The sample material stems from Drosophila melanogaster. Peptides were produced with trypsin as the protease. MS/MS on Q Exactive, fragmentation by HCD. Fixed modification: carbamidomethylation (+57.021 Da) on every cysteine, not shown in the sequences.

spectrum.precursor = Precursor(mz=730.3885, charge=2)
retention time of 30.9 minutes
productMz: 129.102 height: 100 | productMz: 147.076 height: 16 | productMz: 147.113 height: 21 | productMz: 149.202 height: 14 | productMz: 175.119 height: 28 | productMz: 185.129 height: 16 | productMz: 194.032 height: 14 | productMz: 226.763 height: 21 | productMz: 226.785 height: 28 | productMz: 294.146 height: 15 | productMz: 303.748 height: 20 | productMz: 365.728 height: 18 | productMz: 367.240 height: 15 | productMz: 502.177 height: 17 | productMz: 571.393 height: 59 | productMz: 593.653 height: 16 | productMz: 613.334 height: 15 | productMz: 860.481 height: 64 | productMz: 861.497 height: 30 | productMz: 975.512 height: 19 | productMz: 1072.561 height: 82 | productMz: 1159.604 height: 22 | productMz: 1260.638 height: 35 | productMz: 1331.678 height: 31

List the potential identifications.
KATSPDSSDVIIAR
Probability correct: 99%
Runners-up: none

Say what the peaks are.
ion	m/z
y1	175.119
y5	571.393
y8	860.481
y9	975.512
y10	1072.561
y11	1159.604
y12	1260.638
y13	1331.678
internal IA	185.129
internal PDSSD	502.177